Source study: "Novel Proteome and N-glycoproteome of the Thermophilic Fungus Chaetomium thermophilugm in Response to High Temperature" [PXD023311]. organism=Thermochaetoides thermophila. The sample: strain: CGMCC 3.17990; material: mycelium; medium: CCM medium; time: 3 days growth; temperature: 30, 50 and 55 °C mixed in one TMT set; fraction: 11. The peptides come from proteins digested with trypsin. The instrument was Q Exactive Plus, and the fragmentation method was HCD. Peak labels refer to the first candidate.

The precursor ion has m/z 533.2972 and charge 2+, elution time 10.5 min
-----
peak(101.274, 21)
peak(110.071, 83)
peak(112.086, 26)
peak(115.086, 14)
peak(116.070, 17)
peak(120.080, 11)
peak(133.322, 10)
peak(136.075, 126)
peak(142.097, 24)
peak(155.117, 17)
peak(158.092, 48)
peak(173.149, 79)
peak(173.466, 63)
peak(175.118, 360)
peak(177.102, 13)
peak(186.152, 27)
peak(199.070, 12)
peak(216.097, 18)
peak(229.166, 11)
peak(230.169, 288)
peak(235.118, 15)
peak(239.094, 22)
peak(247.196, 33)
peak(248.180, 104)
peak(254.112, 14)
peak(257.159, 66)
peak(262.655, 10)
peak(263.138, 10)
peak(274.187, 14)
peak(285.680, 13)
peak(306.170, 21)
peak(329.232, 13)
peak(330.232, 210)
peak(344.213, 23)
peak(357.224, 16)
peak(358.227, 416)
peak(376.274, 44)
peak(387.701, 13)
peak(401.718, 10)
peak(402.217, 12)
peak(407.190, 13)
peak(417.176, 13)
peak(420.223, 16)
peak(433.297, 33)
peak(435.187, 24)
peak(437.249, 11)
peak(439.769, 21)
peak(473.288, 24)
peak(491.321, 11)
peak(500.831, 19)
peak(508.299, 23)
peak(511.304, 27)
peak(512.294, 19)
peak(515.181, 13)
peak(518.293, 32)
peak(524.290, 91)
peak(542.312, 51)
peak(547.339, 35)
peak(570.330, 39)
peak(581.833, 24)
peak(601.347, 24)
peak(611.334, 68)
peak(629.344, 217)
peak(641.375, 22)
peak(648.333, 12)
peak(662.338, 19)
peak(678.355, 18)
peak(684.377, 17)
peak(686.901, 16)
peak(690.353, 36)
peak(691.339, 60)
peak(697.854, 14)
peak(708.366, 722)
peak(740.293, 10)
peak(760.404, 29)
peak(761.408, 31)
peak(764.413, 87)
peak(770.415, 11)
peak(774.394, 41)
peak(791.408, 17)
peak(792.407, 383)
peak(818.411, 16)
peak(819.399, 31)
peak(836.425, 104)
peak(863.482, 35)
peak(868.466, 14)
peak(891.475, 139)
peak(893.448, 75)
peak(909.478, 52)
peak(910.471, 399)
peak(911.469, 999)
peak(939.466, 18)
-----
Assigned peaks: {"y1 +R": 175.118, "y2 +V": 274.187, "y3 +Y": 437.249, "y6 +PSS": 708.366, "b1 +[TMT6plex]-Q": 358.227, "b3 +PS": 542.312, "b4 +S": 629.344, "b5 +Y": 792.407, "b6 +V": 891.475, "y1-NH3": 158.092, "y2-NH3": 257.159, "y3-NH3": 420.223, "y6-H2O": 690.353, "y6-NH3": 691.339, "b4-H2O": 611.334, "b5-H2O": 774.394, "a1": 330.232, "a4": 601.347, "a5": 764.413, "a6": 863.482, "internal-YV": 263.138, "internal-PSSY": 435.187, "immonium R-NH3": 112.086, "immonium Y": 136.075, "tag ion": 230.169}
Match: [TMT6plex]-QPSSYVR
Confidence: 0.98
Matched intensity: 53%
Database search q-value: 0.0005
Order not fixed by the main ion series: P2-S3